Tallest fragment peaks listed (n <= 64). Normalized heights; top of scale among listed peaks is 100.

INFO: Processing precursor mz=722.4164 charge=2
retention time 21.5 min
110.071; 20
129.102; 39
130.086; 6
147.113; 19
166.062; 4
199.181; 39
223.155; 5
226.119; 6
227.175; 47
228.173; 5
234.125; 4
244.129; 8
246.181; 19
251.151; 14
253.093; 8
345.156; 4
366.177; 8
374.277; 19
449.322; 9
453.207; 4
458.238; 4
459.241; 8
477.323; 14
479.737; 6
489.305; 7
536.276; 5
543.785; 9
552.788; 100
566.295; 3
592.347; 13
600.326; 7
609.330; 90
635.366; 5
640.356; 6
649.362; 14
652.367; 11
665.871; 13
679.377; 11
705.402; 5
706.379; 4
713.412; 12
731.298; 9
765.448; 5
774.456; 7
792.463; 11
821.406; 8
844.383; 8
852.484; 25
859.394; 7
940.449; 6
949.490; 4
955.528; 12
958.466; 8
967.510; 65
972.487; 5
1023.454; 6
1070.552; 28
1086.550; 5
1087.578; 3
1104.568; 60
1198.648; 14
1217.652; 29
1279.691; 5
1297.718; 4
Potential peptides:
1) LIIHDSIYDKVK (0.99)
Monoisotopic mass: 1442.8133 Da | Backbone bonds with an ion: 11 of 11 | Taxon: Cellulophaga lytica | Measured neutral mass: 1442.818 Da | Order not shown by the fragments: none
Peaks accounted for: 110.07 = imm. H, 129.10 = y1-H2O+, 130.09 = y1-NH3+, 147.11 = y1+, 199.18 = a2+, 223.16 = internal-IH-CO, 227.18 = b2+, 228.17 = y2-H2O+, 244.13 = internal-DK, 246.18 = y2+, 251.15 = internal-IH, 253.09 = internal-HD, 366.18 = internal-IHD, 374.28 = y3+, 449.32 = a4+, 453.21 = internal-IHDS, 477.32 = b4+, 489.31 = y4+, 543.79 = y9-H2O++, 552.79 = y9++, 592.35 = b5+, 600.33 = y10-H2O++, 609.33 = y10++, 640.36 = b11-H2O++, 649.36 = b11++, 652.37 = y5+, 665.87 = y11++, 679.38 = b6+, 713.41 = precursor-H2O++, 765.45 = y6+, 774.46 = b7-H2O+, 792.46 = b7+, 852.48 = y7+, 955.53 = b8+, 967.51 = y8+, 1070.55 = b9+, 1086.55 = y9-H2O+, 1104.57 = y9+, 1198.65 = b10+, 1217.65 = y10+, 1297.72 = b11+

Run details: Species listed for the study: Cellulophaga lytica and Pseudosulfitobacter pseudonitzschiae. Cells harvested from RMAR agar plates, lysed in SDS/DTT buffer by sonication, digested using protein aggregation capture on microparticles; nano-LC (nLC1000) Orbitrap Exploris 480 data-dependent MS/MS, label-free quantification with MaxQuant. Sample details: material: cells from agar colonies; medium: RMAR agar (1.2% agar). The digestion used trypsin. Fragmentation by HCD; spectra measured on Orbitrap Exploris 480.